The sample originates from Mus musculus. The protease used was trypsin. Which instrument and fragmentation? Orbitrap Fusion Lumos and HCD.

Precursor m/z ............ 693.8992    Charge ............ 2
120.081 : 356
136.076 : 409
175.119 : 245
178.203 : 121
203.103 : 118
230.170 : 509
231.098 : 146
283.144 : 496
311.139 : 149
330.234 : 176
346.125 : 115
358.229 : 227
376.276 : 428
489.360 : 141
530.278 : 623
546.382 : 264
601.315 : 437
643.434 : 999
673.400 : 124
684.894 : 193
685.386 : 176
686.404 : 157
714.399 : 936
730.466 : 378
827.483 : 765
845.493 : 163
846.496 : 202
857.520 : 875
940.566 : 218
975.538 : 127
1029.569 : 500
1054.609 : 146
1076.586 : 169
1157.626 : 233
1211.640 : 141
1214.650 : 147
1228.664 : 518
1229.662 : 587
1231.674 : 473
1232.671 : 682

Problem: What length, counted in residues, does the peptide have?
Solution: 11 residues.

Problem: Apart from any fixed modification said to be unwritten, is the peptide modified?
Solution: Yes, the peptide is modified: a TMT 6/10/11-plex tag on the N-terminus.

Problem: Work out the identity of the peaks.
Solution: 175.12: y1 | 673.40: y6 | 857.52: y8 | 1029.57: y10 | 358.23: b1 | 530.28: b3 | 601.32: b4 | 714.40: b5 | 827.48: b6 | 940.57: b7 | 1054.61: b8 | 330.23: a1 | 686.40: a5 | 684.89: p-H2O^2 | 685.39: p-NH3^2 | 230.17: cleaved tag

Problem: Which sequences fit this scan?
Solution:
1. (+229.16)-QGDAIIINASR (high, 99%)

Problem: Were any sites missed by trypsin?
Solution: There are none.

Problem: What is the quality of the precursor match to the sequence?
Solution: Taking 693.8988 as the calculated m/z, the error equals +0.6 ppm.